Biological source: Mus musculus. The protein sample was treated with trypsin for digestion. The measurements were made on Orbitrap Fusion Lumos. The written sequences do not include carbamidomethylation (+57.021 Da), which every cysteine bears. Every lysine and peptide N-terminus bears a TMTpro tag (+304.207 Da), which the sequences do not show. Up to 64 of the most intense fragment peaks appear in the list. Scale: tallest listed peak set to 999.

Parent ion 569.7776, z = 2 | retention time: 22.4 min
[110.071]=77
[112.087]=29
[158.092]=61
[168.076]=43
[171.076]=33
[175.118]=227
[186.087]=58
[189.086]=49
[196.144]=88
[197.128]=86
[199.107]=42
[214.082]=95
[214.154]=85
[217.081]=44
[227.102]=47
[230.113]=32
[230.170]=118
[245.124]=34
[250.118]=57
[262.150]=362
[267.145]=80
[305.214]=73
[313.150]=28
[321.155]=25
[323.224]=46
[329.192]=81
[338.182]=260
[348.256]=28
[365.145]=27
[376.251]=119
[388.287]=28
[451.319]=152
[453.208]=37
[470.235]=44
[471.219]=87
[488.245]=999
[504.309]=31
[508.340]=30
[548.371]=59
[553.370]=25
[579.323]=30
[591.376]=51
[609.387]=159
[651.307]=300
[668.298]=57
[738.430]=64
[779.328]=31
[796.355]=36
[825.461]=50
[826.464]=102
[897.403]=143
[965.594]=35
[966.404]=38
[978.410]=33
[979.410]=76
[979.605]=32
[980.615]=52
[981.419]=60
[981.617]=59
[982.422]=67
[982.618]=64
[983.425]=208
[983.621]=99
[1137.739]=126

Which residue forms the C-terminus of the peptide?
The residue is arginine (R).

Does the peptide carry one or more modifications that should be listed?
Negative.

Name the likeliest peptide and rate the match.
ACDPESR
Est. probability: 90%

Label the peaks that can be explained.
immonium R-NH3 = 112.087; y1-NH3 = 158.092; y1 = 175.118; y2-NH3 = 245.124; y2 = 262.150; cleaved tag = 305.214; a1 = 348.256; b1 = 376.251; y4-H2O = 470.235; y4-NH3 = 471.219; y4 = 488.245; b3 = 651.307

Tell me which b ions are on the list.
b1 and b3.